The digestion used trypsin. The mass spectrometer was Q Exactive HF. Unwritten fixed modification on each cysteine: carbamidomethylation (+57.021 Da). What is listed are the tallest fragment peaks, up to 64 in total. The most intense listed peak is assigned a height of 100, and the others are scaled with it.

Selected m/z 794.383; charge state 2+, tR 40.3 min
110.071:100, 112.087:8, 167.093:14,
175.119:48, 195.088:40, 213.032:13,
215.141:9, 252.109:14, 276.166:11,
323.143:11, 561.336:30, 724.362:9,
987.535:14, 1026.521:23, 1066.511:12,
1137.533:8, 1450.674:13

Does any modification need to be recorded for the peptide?
No, nothing to report.

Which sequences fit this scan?
HGGAQANIDAFTETR
Confidence: firm, 99%

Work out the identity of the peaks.
110.071 (H immonium) | 175.119 (y1) | 195.088 (b2) | 167.093 (a2) | 252.109 (b3) | 1450.674 (y14) | 1066.511 (y9) | 323.143 (b4) | 276.166 (y2) | 724.362 (y6) | 112.087 (R-NH3 immonium)

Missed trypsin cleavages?
No site was missed.

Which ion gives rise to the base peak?
Peak at m/z 110.071, assigned H immonium: the immonium ion of histidine.

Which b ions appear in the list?
b2, b3 and b4.